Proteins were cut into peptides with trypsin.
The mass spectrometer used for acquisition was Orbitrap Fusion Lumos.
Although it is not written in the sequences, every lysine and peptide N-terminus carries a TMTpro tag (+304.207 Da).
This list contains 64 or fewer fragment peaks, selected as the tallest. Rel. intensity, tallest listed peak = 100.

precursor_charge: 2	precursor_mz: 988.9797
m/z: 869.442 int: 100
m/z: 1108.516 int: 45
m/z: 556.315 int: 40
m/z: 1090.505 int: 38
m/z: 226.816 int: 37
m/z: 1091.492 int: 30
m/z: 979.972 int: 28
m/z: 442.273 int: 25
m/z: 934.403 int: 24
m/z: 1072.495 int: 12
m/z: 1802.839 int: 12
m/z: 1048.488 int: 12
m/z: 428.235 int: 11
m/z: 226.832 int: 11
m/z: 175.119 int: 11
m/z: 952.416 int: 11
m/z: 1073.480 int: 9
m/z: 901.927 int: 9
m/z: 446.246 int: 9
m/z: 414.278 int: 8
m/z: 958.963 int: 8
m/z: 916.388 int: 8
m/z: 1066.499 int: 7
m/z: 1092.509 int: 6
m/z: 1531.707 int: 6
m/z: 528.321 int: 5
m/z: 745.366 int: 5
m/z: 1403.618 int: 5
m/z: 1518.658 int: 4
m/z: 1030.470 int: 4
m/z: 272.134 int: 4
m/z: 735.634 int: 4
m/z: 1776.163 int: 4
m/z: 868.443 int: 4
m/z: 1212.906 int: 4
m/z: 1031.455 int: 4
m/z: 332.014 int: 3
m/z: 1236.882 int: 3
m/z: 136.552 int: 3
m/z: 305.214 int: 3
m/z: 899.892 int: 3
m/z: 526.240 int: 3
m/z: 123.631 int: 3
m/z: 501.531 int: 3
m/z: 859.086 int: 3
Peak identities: y1 at 175.119; y3 at 446.246; y8 at 1108.516; b1 at 442.273; b2 at 556.315; b5 at 869.442; b10 at 1531.707; b12 at 1802.839; b12^2+ at 901.927; y2-H2O at 272.134; y3-H2O at 428.235; y8-H2O at 1090.505; y8-NH3 at 1091.492; y12-NH3 at 1518.658; a1 at 414.278; a2 at 528.321; parent-H2O^2+ at 979.972; cleaved tag at 305.214
Putative IDs: {"HNPTDPTWYDRDR": "90%"}
Bonds covered: 5 of 12; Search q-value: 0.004; Precursor neutral mass: 1975.945 Da; Stretches of unproven order: P3-D5, P6-D10, R11-D12